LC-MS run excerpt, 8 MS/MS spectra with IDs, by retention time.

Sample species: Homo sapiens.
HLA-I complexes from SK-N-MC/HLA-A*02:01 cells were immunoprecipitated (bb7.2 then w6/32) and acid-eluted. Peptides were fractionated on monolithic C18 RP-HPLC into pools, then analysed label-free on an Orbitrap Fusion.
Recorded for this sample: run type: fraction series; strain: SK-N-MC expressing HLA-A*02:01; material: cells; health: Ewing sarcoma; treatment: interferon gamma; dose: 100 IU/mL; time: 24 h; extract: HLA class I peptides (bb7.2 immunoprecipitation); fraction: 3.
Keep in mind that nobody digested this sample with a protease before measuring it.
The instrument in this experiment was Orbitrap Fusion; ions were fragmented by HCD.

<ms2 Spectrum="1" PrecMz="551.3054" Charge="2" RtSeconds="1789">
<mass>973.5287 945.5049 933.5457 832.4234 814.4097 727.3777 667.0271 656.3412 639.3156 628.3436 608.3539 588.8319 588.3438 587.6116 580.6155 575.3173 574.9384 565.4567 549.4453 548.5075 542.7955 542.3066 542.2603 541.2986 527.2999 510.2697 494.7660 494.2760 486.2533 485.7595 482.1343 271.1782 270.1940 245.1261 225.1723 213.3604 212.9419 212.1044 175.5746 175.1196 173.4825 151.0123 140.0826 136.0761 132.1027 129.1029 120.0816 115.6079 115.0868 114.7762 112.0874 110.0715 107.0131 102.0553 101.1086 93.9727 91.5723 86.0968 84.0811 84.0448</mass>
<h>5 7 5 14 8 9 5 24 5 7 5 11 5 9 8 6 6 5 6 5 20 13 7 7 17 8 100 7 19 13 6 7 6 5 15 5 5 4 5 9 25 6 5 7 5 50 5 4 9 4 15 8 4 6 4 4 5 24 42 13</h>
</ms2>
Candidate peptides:
1. RLQEEASRL 0.99
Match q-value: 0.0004
Explained peaks: y1 (132.1027), y5 (575.3173), y7 (832.4234), y8 (945.5049), b2 (270.1940), b4 (527.2999), b5 (656.3412), b6 (727.3777), b7 (814.4097), b8++ (485.7595), y2-NH3 (271.1782), b4-NH3 (510.2697), b5-NH3 (639.3156), a5 (628.3436), precursor-H2O++ (542.3066), precursor-NH3++ (542.7955), imm(E-H2O) (84.0448), imm(L/I) (86.0968), imm(E) (102.0553), imm(R-NH3) (112.0874)

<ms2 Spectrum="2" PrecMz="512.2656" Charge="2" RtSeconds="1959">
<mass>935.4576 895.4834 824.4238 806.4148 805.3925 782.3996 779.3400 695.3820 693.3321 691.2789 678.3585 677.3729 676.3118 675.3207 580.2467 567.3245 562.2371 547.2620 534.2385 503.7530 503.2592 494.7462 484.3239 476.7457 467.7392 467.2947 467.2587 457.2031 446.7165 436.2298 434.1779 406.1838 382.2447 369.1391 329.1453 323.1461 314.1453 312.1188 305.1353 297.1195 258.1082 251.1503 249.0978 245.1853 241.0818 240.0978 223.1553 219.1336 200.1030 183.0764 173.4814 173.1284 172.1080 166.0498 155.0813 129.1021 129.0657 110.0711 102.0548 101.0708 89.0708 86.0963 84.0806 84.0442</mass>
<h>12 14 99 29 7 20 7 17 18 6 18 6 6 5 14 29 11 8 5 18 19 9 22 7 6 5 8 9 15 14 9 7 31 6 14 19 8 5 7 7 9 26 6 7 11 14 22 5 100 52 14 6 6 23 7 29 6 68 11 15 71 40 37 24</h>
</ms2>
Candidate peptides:
1. AQEQGQHLI 0.99
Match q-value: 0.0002
Explained peaks: y2 (245.1853), y3 (382.2447), y5 (567.3245), y6 (695.3820), y7 (824.4238), y8++ (476.7457), b2 (200.1030), b3 (329.1453), b4 (457.2031), b7 (779.3400), b8++ (446.7165), y6-NH3 (678.3585), y7-H2O (806.4148), y8-NH3 (935.4576), y8-H2O++ (467.7392), b2-NH3 (183.0764), b3-NH3 (312.1188), a2 (172.1080), precursor-H2O++ (503.2592), precursor-NH3++ (503.7530), internal HL-CO (223.1553), internal QE-H2O (240.0978), internal HL (251.1503), internal QE (258.1082), internal QGQ (314.1453), internal GQH (323.1461), internal GQHL (436.2298), imm(E-H2O) (84.0442), imm(L/I) (86.0963), imm(Q) (101.0708), imm(E) (102.0548), imm(H) (110.0711)

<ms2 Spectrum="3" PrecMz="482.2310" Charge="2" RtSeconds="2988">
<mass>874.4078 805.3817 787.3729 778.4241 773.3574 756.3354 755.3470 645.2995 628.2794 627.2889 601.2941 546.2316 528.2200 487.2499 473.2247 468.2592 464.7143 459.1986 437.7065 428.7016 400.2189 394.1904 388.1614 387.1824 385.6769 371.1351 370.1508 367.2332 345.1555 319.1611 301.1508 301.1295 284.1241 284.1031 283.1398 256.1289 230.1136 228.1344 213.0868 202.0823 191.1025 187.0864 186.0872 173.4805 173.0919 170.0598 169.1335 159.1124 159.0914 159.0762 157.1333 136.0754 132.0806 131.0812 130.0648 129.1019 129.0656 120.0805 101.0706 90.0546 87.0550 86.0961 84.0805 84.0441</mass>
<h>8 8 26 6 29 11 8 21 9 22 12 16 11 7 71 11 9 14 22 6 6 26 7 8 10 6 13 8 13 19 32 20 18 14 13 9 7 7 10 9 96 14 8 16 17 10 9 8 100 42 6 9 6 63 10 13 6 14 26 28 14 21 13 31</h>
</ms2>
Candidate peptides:
1. SAWNSVQTA 0.99
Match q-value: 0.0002
Explained peaks: y1 (90.0546), y2 (191.1025), y3 (319.1611), y7 (805.3817), b2 (159.0762), b3 (345.1555), b4 (459.1986), b5 (546.2316), b6 (645.2995), b7 (773.3574), b8 (874.4078), y2-H2O (173.0919), y3-H2O (301.1508), y4-H2O (400.2189), y5-H2O (487.2499), y6-H2O (601.2941), y7-H2O (787.3729), b5-H2O (528.2200), b6-H2O (627.2889), b7-H2O (755.3470), b7-NH3 (756.3354), a2 (131.0812), precursor-H2O++ (473.2247), internal NS (202.0823), internal VQ (228.1344), internal QT (230.1136), internal WN (301.1295), internal WNS-H2O (370.1508), internal WNS (388.1614), imm(Q-NH3) (84.0441), imm(N) (87.0550), imm(Q) (101.0706), imm(W) (159.0914)

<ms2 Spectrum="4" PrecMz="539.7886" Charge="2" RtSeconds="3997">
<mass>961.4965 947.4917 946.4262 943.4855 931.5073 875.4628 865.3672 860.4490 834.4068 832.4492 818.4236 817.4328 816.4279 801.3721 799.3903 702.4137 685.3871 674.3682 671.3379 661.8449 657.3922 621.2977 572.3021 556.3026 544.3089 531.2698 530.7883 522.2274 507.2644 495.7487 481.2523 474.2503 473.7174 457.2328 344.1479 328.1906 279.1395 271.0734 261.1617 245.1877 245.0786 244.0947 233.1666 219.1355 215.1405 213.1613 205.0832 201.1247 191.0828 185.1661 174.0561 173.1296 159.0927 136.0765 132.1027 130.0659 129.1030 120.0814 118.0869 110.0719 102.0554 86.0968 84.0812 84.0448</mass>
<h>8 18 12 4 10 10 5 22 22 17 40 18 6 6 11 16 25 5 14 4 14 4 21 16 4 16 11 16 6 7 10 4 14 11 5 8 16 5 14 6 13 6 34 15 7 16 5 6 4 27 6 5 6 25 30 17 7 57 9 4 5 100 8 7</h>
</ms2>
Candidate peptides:
1. FLAREGWTV 0.99
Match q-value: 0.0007
Explained peaks: y1 (118.0869), y2 (219.1355), y7 (818.4236), y8 (931.5073), b2 (261.1617), b6 (674.3682), b7 (860.4490), b8 (961.4965), b8++ (481.2523), y2-H2O (201.1247), b8-H2O (943.4855), a2 (233.1666), a7 (832.4492), precursor-H2O++ (530.7883), imm(E-H2O) (84.0448), imm(L/I) (86.0968), imm(E) (102.0554), imm(F) (120.0814), imm(W) (159.0927)
Probable second peptide in the scan: VLDEVDQM[Oxidation]L, charge 2, m/z 539.26; its peaks: y1 (132.1027), b2 (213.1613), y2 (279.1395), b3 (328.1906), b4 (457.2328), y4 (522.2274), b5 (556.3026), y5 (621.2977), b7 (799.3903), y7 (865.3672), b8 (946.4262)

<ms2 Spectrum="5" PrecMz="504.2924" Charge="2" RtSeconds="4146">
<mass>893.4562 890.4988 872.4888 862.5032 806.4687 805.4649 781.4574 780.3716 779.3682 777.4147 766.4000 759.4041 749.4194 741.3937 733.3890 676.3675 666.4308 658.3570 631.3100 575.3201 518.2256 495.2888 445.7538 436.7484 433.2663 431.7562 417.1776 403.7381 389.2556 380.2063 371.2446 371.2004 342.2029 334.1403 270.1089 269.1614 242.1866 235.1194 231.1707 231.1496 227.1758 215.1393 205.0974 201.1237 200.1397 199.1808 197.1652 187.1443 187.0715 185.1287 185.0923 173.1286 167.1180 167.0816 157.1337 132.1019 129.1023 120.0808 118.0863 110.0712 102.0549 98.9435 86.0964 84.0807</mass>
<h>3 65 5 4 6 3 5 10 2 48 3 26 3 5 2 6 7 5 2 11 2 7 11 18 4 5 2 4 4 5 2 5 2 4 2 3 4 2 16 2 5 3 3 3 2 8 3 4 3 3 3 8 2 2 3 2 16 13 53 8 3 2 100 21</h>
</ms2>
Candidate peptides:
1. KLFGETTLV 0.99
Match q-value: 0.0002
Explained peaks: y1 (118.0863), y2 (231.1707), y4 (433.2663), y7 (766.4000), b2 (242.1866), b3 (389.2556), b5 (575.3201), b6 (676.3675), b7 (777.4147), b8 (890.4988), b8++ (445.7538), b3-H2O (371.2446), b6-H2O (658.3570), b7-H2O (759.4041), b7-H2O++ (380.2063), b8-H2O (872.4888), b8-H2O++ (436.7484), a7 (749.4194), a8 (862.5032), precursor-H2O++ (495.2888), internal GE (187.0715), internal TL-CO (187.1443), internal FG (205.0974), internal TL (215.1393), internal FGE (334.1403), imm(K-NH3) (84.0807), imm(L/I) (86.0964), imm(E) (102.0549), imm(F) (120.0808)

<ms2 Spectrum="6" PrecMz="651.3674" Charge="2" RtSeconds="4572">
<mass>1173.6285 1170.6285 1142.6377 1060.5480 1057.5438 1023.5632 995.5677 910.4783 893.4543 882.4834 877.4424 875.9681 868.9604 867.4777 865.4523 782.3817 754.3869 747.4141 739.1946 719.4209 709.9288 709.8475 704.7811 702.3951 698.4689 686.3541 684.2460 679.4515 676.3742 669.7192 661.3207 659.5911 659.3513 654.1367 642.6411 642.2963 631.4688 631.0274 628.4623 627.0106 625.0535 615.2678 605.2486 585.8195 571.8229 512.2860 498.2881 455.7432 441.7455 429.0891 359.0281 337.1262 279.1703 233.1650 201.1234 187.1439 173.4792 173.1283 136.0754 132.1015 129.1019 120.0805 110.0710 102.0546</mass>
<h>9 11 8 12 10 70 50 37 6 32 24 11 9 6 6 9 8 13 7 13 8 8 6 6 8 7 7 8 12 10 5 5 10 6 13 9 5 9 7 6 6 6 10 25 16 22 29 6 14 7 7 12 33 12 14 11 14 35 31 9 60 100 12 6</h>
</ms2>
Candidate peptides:
1. KLYRDAYLFL 0.99
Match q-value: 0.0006
Explained peaks: y1 (132.1015), y2 (279.1703), y8 (1060.5480), y9 (1173.6285), b5 (676.3742), b6 (747.4141), b7 (910.4783), b7++ (455.7432), b8 (1023.5632), b8++ (512.2860), b9 (1170.6285), b9++ (585.8195), b5-NH3 (659.3513), b7-NH3 (893.4543), a6 (719.4209), a7 (882.4834), a8 (995.5677), a9 (1142.6377), imm(F) (120.0805), imm(Y) (136.0754)

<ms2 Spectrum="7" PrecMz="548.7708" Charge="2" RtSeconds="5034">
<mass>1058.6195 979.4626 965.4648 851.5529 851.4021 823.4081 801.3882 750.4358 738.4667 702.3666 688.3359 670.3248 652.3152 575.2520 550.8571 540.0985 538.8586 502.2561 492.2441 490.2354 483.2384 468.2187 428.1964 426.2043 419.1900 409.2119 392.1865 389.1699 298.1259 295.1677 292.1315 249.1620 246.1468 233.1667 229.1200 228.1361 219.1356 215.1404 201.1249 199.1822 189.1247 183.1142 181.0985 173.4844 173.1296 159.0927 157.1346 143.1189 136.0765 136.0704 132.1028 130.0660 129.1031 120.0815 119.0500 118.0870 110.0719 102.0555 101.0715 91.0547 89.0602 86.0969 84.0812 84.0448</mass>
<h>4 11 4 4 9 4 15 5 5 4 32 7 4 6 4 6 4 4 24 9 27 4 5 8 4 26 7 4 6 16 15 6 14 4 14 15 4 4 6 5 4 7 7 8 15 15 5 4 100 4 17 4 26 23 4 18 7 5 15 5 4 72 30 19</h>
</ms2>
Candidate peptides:
1. WSTEALYQV 0.90
2. M[Oxidation]QALDIYQV 0.10
The evidence is split between these peptides.
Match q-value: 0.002
Explained peaks, assuming the first: y1 (118.0870), y2 (246.1468), y3 (409.2119), b5 (575.2520), b6 (688.3359), b7 (851.4021), b8 (979.4626), y2-H2O (228.1361), y2-NH3 (229.1200), y3-NH3 (392.1865), b6-H2O (670.3248), a7 (823.4081), internal YQ (292.1315), internal STEA (389.1699), imm(E-H2O) (84.0448), imm(L/I) (86.0969), imm(Q) (101.0715), imm(E) (102.0555), imm(Y) (136.0765), imm(W) (159.0927)

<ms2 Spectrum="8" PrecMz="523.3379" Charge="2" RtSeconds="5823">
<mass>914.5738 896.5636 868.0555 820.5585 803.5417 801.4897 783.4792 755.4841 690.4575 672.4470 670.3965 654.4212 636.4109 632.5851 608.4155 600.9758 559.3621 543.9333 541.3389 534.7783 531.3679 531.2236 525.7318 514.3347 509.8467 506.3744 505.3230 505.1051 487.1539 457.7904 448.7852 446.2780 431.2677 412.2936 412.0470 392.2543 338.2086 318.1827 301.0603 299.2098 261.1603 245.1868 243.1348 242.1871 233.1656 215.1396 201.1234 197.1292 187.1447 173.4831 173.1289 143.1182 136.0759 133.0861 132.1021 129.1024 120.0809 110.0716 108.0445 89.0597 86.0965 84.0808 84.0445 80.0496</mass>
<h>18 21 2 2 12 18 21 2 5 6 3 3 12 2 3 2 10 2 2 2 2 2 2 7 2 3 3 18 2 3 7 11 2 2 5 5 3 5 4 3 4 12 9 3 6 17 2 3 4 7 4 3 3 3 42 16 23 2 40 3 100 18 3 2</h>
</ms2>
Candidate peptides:
1. EIIKGIFLL 0.99
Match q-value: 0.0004
Explained peaks: y1 (132.1021), y2 (245.1868), y3 (392.2543), y6 (690.4575), y7 (803.5417), b2 (243.1348), b5 (541.3389), b6 (654.4212), b7 (801.4897), b8 (914.5738), b8++ (457.7904), b3-H2O (338.2086), b6-H2O (636.4109), b7-H2O (783.4792), b8-H2O (896.5636), b8-H2O++ (448.7852), a2 (215.1396), precursor-H2O++ (514.3347), internal IF-CO (233.1656), internal IK (242.1871), internal IF (261.1603), internal IKG (299.2098), internal GIF (318.1827), internal IIKG (412.2936), internal GIFL (431.2677), internal KGIF (446.2780), imm(E-H2O) (84.0445), imm(K-NH3) (84.0808), imm(L/I) (86.0965), imm(F) (120.0809)